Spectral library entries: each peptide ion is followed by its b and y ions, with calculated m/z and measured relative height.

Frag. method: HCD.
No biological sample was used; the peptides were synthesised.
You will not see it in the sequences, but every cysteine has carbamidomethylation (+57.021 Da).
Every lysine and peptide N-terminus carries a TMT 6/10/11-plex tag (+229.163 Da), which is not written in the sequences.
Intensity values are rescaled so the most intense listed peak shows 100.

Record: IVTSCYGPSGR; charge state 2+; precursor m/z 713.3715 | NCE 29
1. 175.119,24 y1
2. 343.254,80 b1
3. 416.225,10 y4
4. 442.323,38 b2
5. 473.247,10 y5
6. 543.370,14 b3
7. 630.402,6 b4
8. 790.433,14 b5
9. 796.341,11 y7
10. 883.373,20 y8
11. 953.496,28 b6
12. 984.420,46 y9
13. 1010.518,38 b7
14. 1083.489,100 y10
15. 1194.603,4 b9
16. 1251.624,17 b10

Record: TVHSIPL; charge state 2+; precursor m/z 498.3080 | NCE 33
1. 229.155,100 y2
2. 327.692,28 b4^2+
3. 342.239,2 y3
4. 384.234,6 b5^2+
5. 430.286,6 b2
6. 567.345,7 b3
7. 654.377,32 b4
8. 767.461,33 b5

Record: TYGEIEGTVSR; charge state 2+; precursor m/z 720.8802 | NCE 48
1. 175.119,66 y1
2. 262.151,15 y2
3. 331.218,43 b1
4. 361.219,9 y3
5. 494.281,18 b2
6. 519.289,32 y5
7. 551.303,31 b3
8. 648.331,7 y6
9. 680.345,100 b4
10. 761.415,5 y7
11. 793.429,19 b5
12. 922.472,10 b6
13. 979.493,8 b7

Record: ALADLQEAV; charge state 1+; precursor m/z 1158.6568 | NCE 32
1. 301.207,24 b1
2. 414.291,28 b2
3. 485.328,22 b3
4. 600.355,100 b4
5. 713.440,30 b5
6. 841.498,33 b6
7. 970.541,33 b7
8. 1041.578,16 b8